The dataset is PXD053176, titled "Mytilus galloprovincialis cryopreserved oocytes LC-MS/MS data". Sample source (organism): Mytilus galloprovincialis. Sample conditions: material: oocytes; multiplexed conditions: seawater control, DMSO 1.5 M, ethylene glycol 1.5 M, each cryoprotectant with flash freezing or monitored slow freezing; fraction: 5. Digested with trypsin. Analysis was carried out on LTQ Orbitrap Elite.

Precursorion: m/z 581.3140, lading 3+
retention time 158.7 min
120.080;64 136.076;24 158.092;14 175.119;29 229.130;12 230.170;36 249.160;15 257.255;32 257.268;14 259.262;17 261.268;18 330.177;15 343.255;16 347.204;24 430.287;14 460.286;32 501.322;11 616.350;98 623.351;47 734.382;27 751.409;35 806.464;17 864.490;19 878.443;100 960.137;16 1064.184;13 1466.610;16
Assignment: (+229.16)-LSADFDIQYLTAR
Conf.: 99%
Modified residues: a TMT 6/10/11-plex tag on the N-terminus | Formula: C76[13C]4H125N18[15N]O24 | Mass error: -2.7 ppm | Share of listed intensity explained: 80% | Backbone bonds with an ion: 10 of 12 | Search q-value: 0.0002 | Residues the ladder does not order: F5-D6, T11-A12
Peak labels:
175.119	y1 +R
347.204	y3 +TA
460.286	y4 +L
623.351	y5 +Y
751.409	y6 +Q
864.490	y7 +I
343.255	b1 +(+229.16)-L
430.287	b2 +S
501.322	b3 +A
616.350	b4 +D
878.443	b6 +FD
158.092	y1-NH3
229.130	y2-NH3
330.177	y3-NH3
734.382	y6-NH3
120.080	Imm-F
136.076	Imm-Y
230.170	whole tag